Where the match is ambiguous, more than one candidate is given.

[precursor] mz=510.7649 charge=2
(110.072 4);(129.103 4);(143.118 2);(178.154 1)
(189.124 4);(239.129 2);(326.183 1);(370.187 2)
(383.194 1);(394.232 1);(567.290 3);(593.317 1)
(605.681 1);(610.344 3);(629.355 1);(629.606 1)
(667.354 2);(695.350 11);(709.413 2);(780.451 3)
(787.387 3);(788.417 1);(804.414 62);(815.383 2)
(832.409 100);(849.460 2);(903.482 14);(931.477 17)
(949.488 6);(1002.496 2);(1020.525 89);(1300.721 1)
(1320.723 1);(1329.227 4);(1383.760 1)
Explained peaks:
| m/z | ion |
|---|---|
| 110.072 | immonium H |
| 189.124 | y2 |
| 326.183 | y3 |
| 567.290 | b5 |
| 593.317 | y5-NH3 |
| 610.344 | y5 |
| 667.354 | a6 |
| 695.350 | b6 |
| 709.413 | y6 |
| 780.451 | y7 |
| 804.414 | a7 |
| 815.383 | b7-NH3 |
| 832.409 | b7 |
| 903.482 | a8 |
| 931.477 | b8 |
| 1020.525 | prec |
Proposed peptides:
* (-17.03)-QEAVRQHVA (confidence 99%)
PTMs: cyclisation to pyroglutamate on the N-terminus
Calculated mass: 1019.5148 Da
Precursor error: +0.4 ppm
Intensity explained: 89%
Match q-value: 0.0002
Protein match: Bridge-like lipid transfer protein family member 2 (BLTP2, Q14667)
Residues: 1818-1826
Protein's organism: Homo sapiens

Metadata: The sample under study is from Homo sapiens. Sample conditions: strain: HCT116; material: colon cancer cells. Digestion protocol: none (no protease). Spectrometer: Orbitrap Fusion Lumos.